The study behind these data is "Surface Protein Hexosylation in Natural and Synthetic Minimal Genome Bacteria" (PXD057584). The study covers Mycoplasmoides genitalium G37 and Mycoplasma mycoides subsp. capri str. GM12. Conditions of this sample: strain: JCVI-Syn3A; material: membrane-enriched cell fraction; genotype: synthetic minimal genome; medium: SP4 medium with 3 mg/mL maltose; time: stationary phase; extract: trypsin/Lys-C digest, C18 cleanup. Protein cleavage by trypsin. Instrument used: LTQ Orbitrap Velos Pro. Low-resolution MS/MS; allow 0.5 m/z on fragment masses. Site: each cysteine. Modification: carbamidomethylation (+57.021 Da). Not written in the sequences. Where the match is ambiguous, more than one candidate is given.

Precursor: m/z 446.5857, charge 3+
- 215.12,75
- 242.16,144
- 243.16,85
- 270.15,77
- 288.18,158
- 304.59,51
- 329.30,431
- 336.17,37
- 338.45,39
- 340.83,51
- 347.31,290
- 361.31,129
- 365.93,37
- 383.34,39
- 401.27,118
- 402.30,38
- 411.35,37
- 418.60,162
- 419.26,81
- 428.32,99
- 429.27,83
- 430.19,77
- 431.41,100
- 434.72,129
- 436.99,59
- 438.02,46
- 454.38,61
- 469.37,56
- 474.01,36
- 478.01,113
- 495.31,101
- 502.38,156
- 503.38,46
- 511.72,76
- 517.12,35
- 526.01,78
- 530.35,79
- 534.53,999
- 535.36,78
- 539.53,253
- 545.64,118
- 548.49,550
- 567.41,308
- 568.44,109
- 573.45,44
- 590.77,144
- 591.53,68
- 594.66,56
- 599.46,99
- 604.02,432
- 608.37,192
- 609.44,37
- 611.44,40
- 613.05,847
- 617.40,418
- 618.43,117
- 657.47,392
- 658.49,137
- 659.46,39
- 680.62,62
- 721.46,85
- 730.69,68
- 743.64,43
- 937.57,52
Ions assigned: 613.05 is y10²⁺, 548.49 is y9²⁺, 604.02 is y10-H2O²⁺, 617.40 is y5, 539.53 is y9-H2O²⁺, 608.37 is b5, 418.60 is b7²⁺, 288.18 is y2, 502.38 is y4, 361.31 is b6²⁺, 401.27 is y3, 618.43 is y5 M+1, 495.31 is b4, 721.46 is b6, 526.01 is b9²⁺, 215.12 is a2, 469.37 is b8²⁺, 937.57 is b8, 503.38 is y4 M+1, 383.34 is y3-H2O, 402.30 is y3 M+1, 609.44 is b5 M+1
First choice: IEDHLIDTILR, 99%
Formula: C59H100N16O19
Precursor mass error: +0.2 ppm
Matched intensity: 45%
Bond coverage: 8 of 10
From protein: OB-fold nucleic acid binding domain protein (TS59_0545, A0AAE2EI10)
Measured neutral mass: 1336.735 Da
Stretches of unproven order: D3-H4, L10-R11